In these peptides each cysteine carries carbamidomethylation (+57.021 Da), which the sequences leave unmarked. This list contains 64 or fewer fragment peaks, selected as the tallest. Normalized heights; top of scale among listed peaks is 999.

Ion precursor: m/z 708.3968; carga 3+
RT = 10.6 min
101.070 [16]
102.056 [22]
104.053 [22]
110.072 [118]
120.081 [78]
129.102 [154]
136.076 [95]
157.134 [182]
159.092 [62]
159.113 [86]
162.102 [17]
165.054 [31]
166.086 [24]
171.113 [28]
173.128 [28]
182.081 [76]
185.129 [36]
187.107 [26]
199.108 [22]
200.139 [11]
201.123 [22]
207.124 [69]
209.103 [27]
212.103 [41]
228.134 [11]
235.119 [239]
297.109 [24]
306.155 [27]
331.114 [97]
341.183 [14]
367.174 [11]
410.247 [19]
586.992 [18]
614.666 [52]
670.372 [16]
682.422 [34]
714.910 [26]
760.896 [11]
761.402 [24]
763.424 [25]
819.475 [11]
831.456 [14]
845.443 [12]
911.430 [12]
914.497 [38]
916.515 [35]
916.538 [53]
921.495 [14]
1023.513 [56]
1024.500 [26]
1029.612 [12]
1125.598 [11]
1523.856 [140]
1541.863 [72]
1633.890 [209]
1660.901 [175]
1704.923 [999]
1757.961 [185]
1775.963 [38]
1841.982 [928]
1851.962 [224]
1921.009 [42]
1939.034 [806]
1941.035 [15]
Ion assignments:
110.07,Imm-H
136.08,Imm-Y
157.13,a2
182.08,y1
185.13,b2
207.12,internal-PH-CO
209.10,internal-HA
235.12,internal-PH
297.11,y2
306.16,internal-PHA
614.67,y16 3+
921.50,y16 2+
1023.51,y9
1633.89,y14
1704.92,y15
1841.98,y16
1939.03,y17
First choice: ALPHAILRLDLAGRDLTDY - high, 90%
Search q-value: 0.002
Observed mass: 2122.169 Da

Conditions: The sample material stems from Mus musculus. Experimental condition: extract: 80% acetonitrile supernatant, HLB solid phase extraction, reduced and alkylated peptides. Enzyme field: none; sample not digested. Acquired on Q Exactive.